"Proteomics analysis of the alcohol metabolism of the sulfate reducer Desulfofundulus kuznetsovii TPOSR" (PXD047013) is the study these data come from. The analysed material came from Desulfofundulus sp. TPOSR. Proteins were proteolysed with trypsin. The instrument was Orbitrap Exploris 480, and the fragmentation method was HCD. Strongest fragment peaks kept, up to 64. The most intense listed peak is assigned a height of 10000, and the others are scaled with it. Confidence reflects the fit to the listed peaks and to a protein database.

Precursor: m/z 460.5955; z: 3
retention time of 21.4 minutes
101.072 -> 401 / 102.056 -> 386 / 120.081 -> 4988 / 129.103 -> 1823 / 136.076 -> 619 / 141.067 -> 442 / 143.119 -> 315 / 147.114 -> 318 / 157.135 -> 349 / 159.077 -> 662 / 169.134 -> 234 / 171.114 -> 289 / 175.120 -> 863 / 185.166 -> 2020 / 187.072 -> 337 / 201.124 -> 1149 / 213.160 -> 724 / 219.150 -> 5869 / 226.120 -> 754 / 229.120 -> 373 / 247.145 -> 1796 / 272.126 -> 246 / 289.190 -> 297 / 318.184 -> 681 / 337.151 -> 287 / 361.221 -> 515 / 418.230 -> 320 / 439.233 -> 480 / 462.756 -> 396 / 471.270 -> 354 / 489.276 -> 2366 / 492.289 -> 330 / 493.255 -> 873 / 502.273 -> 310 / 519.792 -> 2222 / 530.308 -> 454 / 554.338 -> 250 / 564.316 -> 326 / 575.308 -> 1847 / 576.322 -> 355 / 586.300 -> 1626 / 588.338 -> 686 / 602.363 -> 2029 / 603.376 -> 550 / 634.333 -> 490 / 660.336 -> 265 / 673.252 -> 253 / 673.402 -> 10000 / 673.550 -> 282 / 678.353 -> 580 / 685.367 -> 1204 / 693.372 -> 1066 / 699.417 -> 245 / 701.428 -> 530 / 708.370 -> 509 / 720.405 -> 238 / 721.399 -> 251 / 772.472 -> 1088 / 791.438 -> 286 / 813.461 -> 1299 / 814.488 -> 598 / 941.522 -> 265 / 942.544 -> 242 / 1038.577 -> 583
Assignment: IVEPQKVFYTR
ID confidence: confident, 99%
Mods: none; Elemental formula: C65H102N16O17; Precursor mass error: +2.7 ppm; Cleavages seen: 8 of 10; Termini: one end was not made by the enzyme
Fragment ions:
120.081 → imm(F)
519.792 → y(8)^2
185.166 → a(2)
575.308 → y(9)-18^2
586.300 → y(4)
813.461 → y(6)
685.367 → y(5)
175.120 → y(1)
213.160 → b(2)
136.076 → imm(Y)
1038.577 → y(8)
439.233 → y(3)
101.072 → imm(Q)
102.056 → imm(E)
471.270 → b(8)^2
941.522 → y(7)